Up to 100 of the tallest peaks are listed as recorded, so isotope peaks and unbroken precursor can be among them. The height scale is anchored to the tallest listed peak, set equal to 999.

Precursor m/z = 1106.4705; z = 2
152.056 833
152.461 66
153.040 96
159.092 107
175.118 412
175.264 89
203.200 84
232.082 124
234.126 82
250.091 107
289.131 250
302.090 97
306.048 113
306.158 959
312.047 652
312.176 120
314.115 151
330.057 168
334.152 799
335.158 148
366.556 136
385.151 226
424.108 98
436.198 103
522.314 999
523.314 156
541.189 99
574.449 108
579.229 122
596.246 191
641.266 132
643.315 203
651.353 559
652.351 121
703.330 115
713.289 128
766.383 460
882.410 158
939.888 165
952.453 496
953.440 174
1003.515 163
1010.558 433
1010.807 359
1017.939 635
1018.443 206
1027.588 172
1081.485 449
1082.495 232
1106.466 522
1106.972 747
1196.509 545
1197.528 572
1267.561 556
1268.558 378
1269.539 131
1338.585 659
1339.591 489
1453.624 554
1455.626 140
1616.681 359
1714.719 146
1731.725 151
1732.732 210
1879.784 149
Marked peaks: y1+ (175.118), y2+ (312.176), y4+ (522.314), y5+ (651.353), y6+ (766.383), y8+ (952.453), y9+ (1081.485), y10+ (1196.509), y11+ (1267.561), y12+ (1338.585), y13+ (1453.624), y14+ (1616.681), y15+ (1731.725), y16++ (939.888), b2+ (334.152), b4+ (596.246), a2+ (306.158), prec++ (1106.466), internal FDYD (541.189), imm(W) (159.092), b2+ M+1 (335.158), y4+ M+1 (523.314), y5+ M+1 (652.351), y9+ M+1 (1082.495), prec++ M+1 (1106.972), y11+ M+1 (1268.558), y12+ M+1 (1339.591), y15+ M+1 (1732.732)
Ranked matches:
- WFFDYDAADEADDEPLHR: 0.99
Modifications: none | Calculated monoisotopic mass: 2210.9181 Da | Share of listed intensity explained: 60% | Bonds covered: 14 of 17 | From protein: Uncharacterized protein (CCNA_01520, A0A0H3C9L7) | Location: 74-91 | Taxon: Caulobacter vibrioides | Stretches of unproven order: W1-F2, A11-D12, P15-L16

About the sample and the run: The analysed material came from Caulobacter vibrioides NA1000. Proteolysis: trypsin. Instrument: Q Exactive; fragmentation: HCD.